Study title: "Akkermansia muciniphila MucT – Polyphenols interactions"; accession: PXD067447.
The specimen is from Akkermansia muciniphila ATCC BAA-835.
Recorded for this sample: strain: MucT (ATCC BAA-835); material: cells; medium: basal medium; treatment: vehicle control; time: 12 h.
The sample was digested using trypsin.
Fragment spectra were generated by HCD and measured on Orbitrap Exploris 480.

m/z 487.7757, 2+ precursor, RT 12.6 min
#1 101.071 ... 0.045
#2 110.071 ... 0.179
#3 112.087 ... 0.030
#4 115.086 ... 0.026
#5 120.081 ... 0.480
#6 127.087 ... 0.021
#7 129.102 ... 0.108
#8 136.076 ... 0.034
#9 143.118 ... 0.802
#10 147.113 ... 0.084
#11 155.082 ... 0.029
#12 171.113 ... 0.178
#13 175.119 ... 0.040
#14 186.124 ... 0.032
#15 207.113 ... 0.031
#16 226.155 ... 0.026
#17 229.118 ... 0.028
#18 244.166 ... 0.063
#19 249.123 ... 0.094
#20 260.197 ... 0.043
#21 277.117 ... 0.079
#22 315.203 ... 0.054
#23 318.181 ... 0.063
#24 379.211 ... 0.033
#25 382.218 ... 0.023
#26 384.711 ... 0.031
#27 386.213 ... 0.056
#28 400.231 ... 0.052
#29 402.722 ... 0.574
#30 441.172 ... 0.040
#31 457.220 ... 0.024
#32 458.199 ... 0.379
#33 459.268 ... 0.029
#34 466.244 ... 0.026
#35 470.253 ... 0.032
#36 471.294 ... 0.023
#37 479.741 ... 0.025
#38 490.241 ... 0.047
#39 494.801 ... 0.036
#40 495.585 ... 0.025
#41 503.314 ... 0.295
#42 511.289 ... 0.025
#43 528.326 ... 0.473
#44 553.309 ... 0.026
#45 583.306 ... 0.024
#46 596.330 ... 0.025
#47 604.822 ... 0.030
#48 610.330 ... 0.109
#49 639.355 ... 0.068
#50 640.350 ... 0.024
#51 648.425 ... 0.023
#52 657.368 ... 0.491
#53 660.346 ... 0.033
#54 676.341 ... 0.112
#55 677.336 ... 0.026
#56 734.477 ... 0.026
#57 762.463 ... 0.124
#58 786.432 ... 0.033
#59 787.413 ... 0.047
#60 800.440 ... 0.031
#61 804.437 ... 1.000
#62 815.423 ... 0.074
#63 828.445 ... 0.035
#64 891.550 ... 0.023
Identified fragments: 147.11 = y1 +K; 315.20 = y3 +PA; 528.33 = y5 +GR; 657.37 = y6 +E; 804.44 = y7 +F; 402.72 = y7++; 459.27 = y8++ +I; 171.11 = b2 +GI; 318.18 = b3 +F; 660.35 = b6 +EGR; 129.10 = y1-H2O; 639.36 = y6-H2O; 786.43 = y7-H2O; 787.41 = y7-NH3; 143.12 = a2; 249.12 = internal FE-CO; 277.12 = internal FE; 382.22 = internal GRPA; 490.24 = internal FEGR; 112.09 = imm. R-NH3; 120.08 = imm. F
Peptide: GIFEGRPAK, probability 0.98
Modified residues: none
Molecular formula: C44H71N13O12
Calculated mass: 973.5345 Da
Precursor error: +2.4 ppm
Intensity explained: 67%
From protein: Polysaccharide export protein (Amuc_1414, B2UKW4)
Species: Akkermansia muciniphila